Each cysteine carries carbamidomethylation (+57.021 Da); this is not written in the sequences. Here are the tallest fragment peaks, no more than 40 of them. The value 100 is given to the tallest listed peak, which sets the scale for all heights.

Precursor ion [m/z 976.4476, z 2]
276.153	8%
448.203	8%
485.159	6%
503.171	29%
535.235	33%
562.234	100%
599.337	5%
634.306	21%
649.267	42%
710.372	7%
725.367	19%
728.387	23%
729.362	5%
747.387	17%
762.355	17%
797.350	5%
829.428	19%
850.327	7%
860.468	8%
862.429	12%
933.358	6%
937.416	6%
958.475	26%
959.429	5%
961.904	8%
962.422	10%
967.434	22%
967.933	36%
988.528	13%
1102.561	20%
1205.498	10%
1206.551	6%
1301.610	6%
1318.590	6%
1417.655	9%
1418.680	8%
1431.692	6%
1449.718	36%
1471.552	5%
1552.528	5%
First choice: NGTDDPSYNGAIIVSGDEK
ID confidence: 99%
Modified residues: none
Elemental formula: C81H126N22O34
Calculated monoisotopic mass: 1950.8807 Da
Peak annotations: y2 (276.153); y4 (448.203); b5-18 (485.159); b5 (503.171); y5 (535.235); y6 (634.306); y14^2 (725.367); y7 (747.387); b8 (850.327); y8 (860.468); p-18^2 (967.434); p-17^2 (967.933); y10 (988.528); y11 (1102.561); b12 (1205.498); b13 (1318.590); b14 (1417.655); y14-18 (1431.692); y14 (1449.718)

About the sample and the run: Sample details: run type: standard. The method of fragmentation was HCD. Material: synthetic peptides.